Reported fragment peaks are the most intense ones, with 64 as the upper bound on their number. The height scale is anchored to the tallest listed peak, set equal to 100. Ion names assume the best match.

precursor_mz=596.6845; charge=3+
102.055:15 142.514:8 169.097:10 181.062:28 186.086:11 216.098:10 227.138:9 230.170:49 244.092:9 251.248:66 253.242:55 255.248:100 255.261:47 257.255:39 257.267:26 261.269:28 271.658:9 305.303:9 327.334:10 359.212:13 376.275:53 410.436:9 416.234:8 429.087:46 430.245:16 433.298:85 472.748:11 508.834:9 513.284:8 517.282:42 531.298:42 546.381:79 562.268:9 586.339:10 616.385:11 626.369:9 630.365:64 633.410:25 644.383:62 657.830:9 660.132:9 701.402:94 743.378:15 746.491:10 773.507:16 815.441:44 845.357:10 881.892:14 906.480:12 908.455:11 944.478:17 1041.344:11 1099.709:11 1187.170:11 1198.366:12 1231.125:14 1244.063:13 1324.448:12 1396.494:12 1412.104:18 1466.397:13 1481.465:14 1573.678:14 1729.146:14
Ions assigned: {"376.275": "y1", "433.298": "y2", "546.381": "y3", "773.507": "y5", "416.234": "b2", "517.282": "b3", "630.365": "b4", "701.402": "b5", "815.441": "b6", "944.478": "b7", "102.055": "imm. E", "230.170": "cleaved tag"}
Peptide: [TMT6plex]-DATLANEANILGK[TMT6plex]
Conf.: 90%
Other contenders: none
Calculated monoisotopic mass: 1787.0195 Da; Bonds covered: 10 of 12; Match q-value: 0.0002; From protein: Eukaryotic translation initiation factor 4E family member 3 (A0A3Q2EGU1); Position in protein: 181-193; Order taken from the database: D1-A2, N9-I10
Another precursor seems to contribute: [TMT6plex]-EATIPAETLSGLK[TMT6plex], charge 3, m/z 596.69; its peaks: b3 531.298, y4 633.410, b4 644.383, y5 746.491

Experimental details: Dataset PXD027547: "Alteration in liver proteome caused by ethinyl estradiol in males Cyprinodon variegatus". The origin of the sample is Cyprinodon variegatus. Sample conditions: run type: fraction series; material: liver; sex: male; TMT mix: 5 ethinyl estradiol 100 ng/L pools and 5 solvent control (DMSO) pools; time: 7 days exposure. The proteins underwent trypsin digestion. Data acquired on LTQ Orbitrap Elite.